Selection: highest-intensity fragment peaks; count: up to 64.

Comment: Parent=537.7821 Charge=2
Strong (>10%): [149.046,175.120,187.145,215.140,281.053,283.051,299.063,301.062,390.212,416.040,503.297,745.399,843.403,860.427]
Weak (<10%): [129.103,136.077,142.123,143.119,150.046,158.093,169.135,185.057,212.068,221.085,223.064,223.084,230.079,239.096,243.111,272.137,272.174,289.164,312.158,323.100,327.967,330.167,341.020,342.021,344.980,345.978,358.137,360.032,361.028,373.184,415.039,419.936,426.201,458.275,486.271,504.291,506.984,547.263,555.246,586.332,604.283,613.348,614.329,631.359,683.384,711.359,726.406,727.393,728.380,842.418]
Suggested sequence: TLDNQLTNR
Assignment confidence: 99%
PTMs: none
Chemical formula: C43H75N15O17
Source protein: Sciellin (SCEL, O95171)
Residues: 112-120
Order not shown by the fragments: T1-L2
Peak annotations: a2 at 187.145, y7 at 860.427, y6 at 745.399, y4 at 503.297, y3 at 390.212, b2 at 215.140, y1 at 175.120, y7-NH3 at 843.403, y2 at 289.164, y5 at 631.359, internal-DN at 230.079, y5-NH3 at 614.329, y2-NH3 at 272.137, y6-NH3 at 728.380, y4-NH3 at 486.271, y3-NH3 at 373.184, internal-DNQ at 358.137, b3 at 330.167, internal-NQ at 243.111, b4-H2O at 426.201, y5-H2O at 613.348, y6-H2O at 727.393, b5-NH3 at 555.246, y1-NH3 at 158.093, y7-H2O at 842.418, b3-H2O at 312.158

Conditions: The sample analysed here came from Homo sapiens. Fragmentation mode: HCD.